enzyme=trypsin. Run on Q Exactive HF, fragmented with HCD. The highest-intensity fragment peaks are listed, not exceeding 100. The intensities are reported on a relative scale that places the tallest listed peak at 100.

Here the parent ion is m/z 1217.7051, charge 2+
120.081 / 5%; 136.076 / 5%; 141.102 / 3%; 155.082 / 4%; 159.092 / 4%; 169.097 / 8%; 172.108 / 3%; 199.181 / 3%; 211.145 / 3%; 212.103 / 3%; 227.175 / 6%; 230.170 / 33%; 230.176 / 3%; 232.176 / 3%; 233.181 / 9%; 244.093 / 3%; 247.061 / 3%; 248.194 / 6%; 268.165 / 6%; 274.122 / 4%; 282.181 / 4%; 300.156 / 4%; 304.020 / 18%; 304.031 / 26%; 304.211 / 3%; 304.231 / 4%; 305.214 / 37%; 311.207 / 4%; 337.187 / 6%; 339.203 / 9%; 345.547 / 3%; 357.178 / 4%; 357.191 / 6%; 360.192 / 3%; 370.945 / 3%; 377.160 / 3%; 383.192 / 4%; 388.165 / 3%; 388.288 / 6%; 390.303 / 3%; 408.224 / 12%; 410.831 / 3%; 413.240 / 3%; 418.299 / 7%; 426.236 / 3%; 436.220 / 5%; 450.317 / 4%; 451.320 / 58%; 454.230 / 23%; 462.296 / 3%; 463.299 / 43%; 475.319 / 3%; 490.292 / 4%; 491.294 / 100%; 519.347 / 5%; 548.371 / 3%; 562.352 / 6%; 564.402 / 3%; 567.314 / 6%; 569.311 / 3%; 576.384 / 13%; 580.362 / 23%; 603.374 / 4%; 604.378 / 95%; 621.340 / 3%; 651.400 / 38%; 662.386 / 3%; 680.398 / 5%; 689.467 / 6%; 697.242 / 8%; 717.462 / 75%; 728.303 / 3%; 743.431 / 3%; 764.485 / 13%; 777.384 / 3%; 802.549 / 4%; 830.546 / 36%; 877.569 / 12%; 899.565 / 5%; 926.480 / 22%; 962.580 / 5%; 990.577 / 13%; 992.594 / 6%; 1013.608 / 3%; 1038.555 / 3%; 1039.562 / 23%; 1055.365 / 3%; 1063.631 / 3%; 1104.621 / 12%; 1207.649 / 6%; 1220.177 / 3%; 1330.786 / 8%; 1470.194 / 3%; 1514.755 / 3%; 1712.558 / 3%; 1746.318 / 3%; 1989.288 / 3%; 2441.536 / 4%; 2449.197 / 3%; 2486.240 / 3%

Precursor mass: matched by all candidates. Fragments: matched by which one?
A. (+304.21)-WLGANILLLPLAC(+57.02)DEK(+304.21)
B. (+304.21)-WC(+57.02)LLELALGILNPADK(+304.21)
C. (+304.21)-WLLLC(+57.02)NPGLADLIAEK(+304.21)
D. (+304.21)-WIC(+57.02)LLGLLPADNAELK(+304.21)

Chosen: C ((+304.21)-WLLLC(+57.02)NPGLADLIAEK(+304.21)). b and y ions that find a matching peak: 5 for A, 2 for B, 14 for C and 6 for D.

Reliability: near certain, 99%
Annotation:
491.294	b1
604.378	b2
717.462	b3
451.320	y1
463.299	a1
651.400	y3
305.214	intact tag
830.546	b4
454.230	int(PGLAD)
580.362	y2
764.485	y4
576.384	a2
990.577	b5
877.569	y5
1104.621	b6
339.203	int(PGLA)
1330.786	y10
567.314	int(PGLADL)
268.165	int(PGL)
562.352	y2-H2O
992.594	y6
689.467	a3
227.175	int(LL)
962.580	a5
802.549	a4
357.178	int(GLAD)
300.156	int(LAD)
155.082	int(PG)
159.092	imm(W)
274.122	int(LC(+57.02))
212.103	int(NP)
1063.631	y7
413.240	int(LADL)
199.181	int(LL-CO)
388.165	int(LC(+57.02)N)